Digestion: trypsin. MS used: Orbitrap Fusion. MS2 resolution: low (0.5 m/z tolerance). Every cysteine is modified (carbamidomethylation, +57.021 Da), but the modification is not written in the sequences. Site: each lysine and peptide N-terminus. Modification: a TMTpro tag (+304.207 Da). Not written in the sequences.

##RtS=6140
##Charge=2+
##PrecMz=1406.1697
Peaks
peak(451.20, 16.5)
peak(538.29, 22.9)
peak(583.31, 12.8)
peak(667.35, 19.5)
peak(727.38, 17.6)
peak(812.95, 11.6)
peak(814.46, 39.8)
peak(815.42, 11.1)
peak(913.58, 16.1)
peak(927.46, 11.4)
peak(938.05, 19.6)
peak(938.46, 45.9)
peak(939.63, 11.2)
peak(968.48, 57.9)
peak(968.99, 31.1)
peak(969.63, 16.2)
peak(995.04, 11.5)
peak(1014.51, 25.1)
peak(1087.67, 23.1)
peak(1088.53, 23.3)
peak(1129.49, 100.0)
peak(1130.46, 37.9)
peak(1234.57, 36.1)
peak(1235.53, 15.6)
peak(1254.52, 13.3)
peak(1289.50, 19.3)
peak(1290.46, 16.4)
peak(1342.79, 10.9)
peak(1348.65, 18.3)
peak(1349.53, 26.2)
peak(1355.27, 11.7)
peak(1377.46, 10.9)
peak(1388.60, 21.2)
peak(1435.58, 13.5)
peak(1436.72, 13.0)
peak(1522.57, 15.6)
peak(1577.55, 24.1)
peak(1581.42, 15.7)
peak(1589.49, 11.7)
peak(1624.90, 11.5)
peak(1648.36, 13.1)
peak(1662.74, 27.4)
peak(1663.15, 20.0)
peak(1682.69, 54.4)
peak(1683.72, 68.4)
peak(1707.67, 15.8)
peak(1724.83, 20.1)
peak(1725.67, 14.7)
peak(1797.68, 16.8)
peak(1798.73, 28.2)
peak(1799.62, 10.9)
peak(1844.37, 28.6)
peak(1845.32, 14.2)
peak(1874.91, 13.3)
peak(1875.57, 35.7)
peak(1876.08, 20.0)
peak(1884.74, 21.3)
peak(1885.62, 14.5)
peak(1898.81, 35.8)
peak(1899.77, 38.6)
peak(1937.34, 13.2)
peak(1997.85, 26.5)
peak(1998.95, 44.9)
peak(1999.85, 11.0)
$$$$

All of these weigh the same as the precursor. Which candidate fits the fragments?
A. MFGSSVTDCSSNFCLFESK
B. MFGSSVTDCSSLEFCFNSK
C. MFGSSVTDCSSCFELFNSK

A
Matched b and y ion counts: 23 for A, 17 for B and 17 for C.

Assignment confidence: very high, 99%
Marked peaks:
b(8) 1129.49
y(11) 13C 1683.72
y(11) 1682.69
y(4) 814.46
y(13) 13C 1899.77
b(8) 13C 1130.46
y(7) 1234.57
y(13) 1898.81
y(14) or b(15) 1997.85
b(7) 1014.51
b(12) 1577.55
y(6) 1087.67
y(2) 538.29
b(14) 1884.74
b(13) 1724.83
y(3) 667.35
b(9) 1289.50
y(8) 1348.65
b(4) 727.38
y(12) 1797.68
y(1) 451.20
b(9) 13C 1290.46
b(6) 913.58
b(13)-NH3 1707.67
y(10) 1522.57
y(7) 13C 1235.53
b(13) 13C 1725.67
b(14) 13C 1885.62
y(9) 1435.58
y(9) 13C 1436.72
b(2) 583.31
y(5) 927.46
y(4) 13C 815.42